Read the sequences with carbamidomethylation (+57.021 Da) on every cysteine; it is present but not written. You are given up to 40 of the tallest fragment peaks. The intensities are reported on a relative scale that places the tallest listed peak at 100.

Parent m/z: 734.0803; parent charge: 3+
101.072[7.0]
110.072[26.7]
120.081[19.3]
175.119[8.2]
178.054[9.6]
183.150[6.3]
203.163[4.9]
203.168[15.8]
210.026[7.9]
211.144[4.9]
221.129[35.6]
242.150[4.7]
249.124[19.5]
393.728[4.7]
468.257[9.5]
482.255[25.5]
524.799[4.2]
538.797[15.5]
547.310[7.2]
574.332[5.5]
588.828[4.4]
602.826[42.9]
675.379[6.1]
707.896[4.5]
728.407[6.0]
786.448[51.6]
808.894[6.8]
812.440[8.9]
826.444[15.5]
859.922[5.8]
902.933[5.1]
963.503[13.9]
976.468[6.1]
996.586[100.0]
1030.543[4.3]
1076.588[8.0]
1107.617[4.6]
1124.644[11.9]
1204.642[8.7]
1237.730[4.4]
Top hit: ELLRDQAHLQPLPTQVVSR
Certainty: 0.90
Modified residues: none | Calculated monoisotopic mass: 2199.2124 Da | Precursor mass error: +3.0 ppm | Intensity explained: 67% | Bond coverage: 6 of 18 | From protein: ETS-related transcription factor Elf-4 (ELF4, Q99607) | Taxon: Homo sapiens
Ion assignments: {"175.119": "y1", "786.448": "y7", "393.728": "y7^2+", "996.586": "y9", "1124.644": "y10", "1237.730": "y11", "826.444": "b7", "963.503": "b8", "482.255": "b8^2+", "1076.588": "b9", "538.797": "b9^2+", "1204.642": "b10", "602.826": "b10^2+", "707.896": "b12^2+", "1107.617": "y10-NH3", "728.407": "precursor-NH3^3+", "183.150": "internal PL-CO", "211.144": "internal PL", "242.150": "internal LQ", "101.072": "imm Q", "110.072": "imm H"}

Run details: The analysed material came from Homo sapiens. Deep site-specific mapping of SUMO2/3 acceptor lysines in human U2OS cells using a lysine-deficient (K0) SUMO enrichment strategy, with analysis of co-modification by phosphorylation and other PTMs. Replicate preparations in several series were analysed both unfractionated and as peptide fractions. Conditions of this sample: strain: U2OS; material: cells; method: Q Exactive HF; fraction: F2. The proteins had been digested by trypsin. Fragmentation method: HCD.